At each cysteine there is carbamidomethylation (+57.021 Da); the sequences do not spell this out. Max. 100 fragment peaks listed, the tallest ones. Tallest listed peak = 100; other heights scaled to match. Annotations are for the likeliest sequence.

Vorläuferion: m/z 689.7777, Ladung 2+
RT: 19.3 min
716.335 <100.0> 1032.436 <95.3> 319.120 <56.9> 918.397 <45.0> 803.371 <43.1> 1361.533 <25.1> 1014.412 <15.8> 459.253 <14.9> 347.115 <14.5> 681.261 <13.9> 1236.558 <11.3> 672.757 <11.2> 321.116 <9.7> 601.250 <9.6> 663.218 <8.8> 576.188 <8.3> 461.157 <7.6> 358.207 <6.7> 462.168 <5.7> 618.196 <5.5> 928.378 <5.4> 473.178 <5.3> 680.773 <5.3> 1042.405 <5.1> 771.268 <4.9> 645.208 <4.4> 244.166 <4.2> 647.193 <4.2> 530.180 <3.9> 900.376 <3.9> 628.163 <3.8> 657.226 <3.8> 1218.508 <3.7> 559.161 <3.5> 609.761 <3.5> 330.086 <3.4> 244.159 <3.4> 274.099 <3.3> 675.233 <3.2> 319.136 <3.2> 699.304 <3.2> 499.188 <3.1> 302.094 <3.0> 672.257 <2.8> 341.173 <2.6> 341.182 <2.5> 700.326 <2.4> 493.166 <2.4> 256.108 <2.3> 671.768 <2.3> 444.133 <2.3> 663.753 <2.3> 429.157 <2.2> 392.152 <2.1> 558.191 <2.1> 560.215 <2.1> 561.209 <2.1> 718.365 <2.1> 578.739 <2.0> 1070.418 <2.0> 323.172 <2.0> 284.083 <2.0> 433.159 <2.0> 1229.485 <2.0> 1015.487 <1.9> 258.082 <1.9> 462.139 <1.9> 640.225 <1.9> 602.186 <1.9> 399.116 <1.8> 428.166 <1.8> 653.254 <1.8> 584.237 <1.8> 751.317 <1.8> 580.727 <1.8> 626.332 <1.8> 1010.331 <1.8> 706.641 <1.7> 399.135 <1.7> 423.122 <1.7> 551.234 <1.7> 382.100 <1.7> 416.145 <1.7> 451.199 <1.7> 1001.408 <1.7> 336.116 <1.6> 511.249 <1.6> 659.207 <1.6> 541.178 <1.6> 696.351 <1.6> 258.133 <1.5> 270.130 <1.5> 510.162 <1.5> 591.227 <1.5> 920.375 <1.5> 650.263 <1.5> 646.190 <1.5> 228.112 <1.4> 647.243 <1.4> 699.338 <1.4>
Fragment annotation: y2 (244.166) | a2 (319.120) | y3-NH3 (341.182) | b2 (347.115) | y3 (358.207) | a3 (433.159) | b3-NH3 (444.133) | y4 (459.253) | b3 (461.157) | int PCTN (473.178) | b4-NH3 (559.161) | b4 (576.188) | y10-NH3 2+ (601.250) | y10 2+ (609.761) | b5-H2O (645.208) | b5-NH3 (646.190) | b5 (663.218) | precursor-H2O 2+ (680.773) | precursor-NH3 2+ (681.261) | y6-NH3 (699.304) | y6 (716.335) | y7 (803.371) | y8-H2O (900.376) | y8 (918.397) | y9-H2O (1014.412) | y9 (1032.436) | y10 (1218.508)
Best hit: CWNDSPCTNPK - high, 99%
Elemental formula: C56H83N17O20S2
Theoretical neutral mass: 1377.5442 Da
Precursor mass error: -2.4 ppm
Bonds covered: 8 of 10
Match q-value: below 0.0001
From protein: Ladderlectin-like (LOC113089734, A0A6P6NTG2)
Location: 136-146
Order not shown by the fragments: P6-C7, P10-K11

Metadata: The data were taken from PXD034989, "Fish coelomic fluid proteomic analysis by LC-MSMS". Proteins were digested with trypsin. The data come from timsTOF Pro.